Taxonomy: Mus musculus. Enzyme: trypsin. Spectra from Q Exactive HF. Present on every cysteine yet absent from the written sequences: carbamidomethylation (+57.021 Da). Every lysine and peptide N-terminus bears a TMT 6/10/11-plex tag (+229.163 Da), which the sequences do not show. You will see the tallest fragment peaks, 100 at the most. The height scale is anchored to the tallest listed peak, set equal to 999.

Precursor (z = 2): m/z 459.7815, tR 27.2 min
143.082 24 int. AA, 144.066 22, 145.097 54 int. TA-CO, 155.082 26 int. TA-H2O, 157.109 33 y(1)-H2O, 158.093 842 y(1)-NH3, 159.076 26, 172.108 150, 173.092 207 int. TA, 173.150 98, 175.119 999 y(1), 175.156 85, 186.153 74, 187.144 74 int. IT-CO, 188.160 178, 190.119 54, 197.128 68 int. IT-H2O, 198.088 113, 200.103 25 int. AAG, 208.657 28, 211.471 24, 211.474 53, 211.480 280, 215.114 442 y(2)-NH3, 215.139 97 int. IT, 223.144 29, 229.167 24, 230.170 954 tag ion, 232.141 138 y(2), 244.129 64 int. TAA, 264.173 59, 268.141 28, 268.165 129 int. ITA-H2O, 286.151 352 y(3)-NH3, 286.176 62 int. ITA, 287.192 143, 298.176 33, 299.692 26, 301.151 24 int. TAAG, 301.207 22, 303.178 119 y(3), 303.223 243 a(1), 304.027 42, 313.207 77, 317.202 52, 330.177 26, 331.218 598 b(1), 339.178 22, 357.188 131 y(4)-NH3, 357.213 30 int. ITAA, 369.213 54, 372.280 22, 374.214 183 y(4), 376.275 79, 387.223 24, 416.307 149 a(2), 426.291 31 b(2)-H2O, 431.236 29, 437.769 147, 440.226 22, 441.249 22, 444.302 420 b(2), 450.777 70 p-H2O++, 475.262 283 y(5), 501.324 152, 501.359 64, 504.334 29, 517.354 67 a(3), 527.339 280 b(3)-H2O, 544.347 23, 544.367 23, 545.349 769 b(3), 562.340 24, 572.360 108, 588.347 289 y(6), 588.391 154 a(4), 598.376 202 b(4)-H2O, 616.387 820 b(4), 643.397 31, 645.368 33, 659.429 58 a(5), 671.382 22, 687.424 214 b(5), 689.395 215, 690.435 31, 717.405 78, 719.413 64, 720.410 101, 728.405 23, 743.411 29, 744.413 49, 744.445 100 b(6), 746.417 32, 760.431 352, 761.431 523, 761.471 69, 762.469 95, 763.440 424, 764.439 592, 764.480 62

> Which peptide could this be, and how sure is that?
TITAAGR
Est. probability: 99%

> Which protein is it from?
Electron transfer flavoprotein subunit alpha, mitochondrial (Etfa, Q99LC5), residues 40 to 46.